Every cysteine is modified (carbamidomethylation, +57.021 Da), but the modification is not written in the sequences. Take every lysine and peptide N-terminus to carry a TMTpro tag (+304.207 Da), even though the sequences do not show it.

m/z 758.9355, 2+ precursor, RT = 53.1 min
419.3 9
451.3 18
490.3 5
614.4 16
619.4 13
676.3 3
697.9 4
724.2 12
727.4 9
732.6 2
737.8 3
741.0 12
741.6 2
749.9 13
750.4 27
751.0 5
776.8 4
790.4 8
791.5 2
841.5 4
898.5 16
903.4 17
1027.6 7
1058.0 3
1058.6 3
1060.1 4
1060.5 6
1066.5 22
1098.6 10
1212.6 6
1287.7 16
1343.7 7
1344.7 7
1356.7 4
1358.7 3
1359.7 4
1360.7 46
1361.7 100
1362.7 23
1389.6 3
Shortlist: {"NAEGNLYK": 0.99}
Chemical formula: C55[13C]14H111N13[15N]4O20
Calculated mass: 1515.8542 Da
Intensity explained: 36%
Order not fixed by the main ion series: none
Marked peaks:
419.3 9 b1
451.3 18 y1
490.3 5 b2
614.4 16 y2
619.4 13 b3
676.3 3 b4
697.9 4 none
724.2 12 none
727.4 9 y3
732.6 2 none
737.8 3 none
741.0 12 none
741.6 2 none
749.9 13 parent-H2O 2+
750.4 27 none
751.0 5 none
776.8 4 none
790.4 8 b5
791.5 2 b5 M+1
841.5 4 y4
898.5 16 y5
903.4 17 b6
1027.6 7 y6
1058.0 3 none
1058.6 3 none
1060.1 4 none
1060.5 6 none
1066.5 22 b7
1098.6 10 y7
1212.6 6 none
1287.7 16 none
1343.7 7 none
1344.7 7 none
1356.7 4 none
1358.7 3 none
1359.7 4 none
1360.7 46 none
1361.7 100 none
1362.7 23 none
1389.6 3 none

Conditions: In terms of species, the sample is from Streptomyces formicae. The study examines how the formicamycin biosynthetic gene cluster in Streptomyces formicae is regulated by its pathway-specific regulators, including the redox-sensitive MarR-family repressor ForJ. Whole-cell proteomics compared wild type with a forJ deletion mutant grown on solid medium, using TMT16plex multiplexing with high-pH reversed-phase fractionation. The sample: material: whole-cell biomass; medium: SFM agar; time: 5 days growth. Cleaved with trypsin. Note that the data were acquired on Orbitrap Eclipse with CID fragmentation. The fragment scans are low resolution (about ±0.5 m/z).